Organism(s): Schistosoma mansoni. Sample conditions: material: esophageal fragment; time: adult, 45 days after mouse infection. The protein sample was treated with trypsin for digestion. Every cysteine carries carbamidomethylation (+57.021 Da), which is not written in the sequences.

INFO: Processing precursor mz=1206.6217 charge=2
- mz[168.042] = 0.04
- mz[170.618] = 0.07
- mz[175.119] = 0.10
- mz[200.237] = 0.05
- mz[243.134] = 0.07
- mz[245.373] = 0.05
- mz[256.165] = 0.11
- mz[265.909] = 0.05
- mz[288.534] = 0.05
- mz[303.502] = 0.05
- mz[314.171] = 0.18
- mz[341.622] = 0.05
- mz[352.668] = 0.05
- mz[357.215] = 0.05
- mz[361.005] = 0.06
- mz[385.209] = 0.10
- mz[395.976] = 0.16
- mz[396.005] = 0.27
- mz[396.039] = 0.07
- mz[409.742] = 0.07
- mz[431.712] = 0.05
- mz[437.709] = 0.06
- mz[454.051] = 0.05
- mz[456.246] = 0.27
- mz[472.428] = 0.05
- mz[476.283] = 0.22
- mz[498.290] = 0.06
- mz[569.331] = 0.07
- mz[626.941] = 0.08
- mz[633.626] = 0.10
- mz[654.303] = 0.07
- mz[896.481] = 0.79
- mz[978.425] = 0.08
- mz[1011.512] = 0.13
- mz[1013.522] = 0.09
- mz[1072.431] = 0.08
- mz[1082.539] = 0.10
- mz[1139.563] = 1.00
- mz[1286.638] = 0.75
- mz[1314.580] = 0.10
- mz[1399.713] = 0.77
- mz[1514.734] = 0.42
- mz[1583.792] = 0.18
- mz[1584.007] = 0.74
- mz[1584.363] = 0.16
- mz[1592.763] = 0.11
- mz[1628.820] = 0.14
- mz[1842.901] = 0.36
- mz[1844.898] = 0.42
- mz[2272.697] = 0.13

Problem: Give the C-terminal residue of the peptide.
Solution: R, arginine.

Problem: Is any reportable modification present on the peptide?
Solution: None to report.

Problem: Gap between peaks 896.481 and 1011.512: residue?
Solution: Delta = 115.031; match: aspartate (D) (residue mass 115.027).

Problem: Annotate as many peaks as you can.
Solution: 175.119 (y1 +R), 476.283 (y4 +STI), 896.481 (y8), 1011.512 (y9 +D), 1082.539 (y10 +A), 1139.563 (y11 +G), 1286.638 (y12 +F), 1399.713 (y13 +L), 1514.734 (y14 +D), 256.165 (b3 +AAL), 385.209 (b4 +E), 456.246 (b5 +A), 569.331 (b6 +L), 1013.522 (b10), 357.215 (a4), 243.134 (internal LE), 314.171 (internal ALE)

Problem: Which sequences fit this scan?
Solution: AALEALTDLDLFGADGSYLSTIR [0.99]

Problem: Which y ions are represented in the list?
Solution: y1, y4, y8, y9, y10, y11, y12, y13 and y14.

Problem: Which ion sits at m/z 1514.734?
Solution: The signal at m/z 1514.734 is annotated y14: the last 14 residues (DLFGADGSYLSTIR), charge 1+.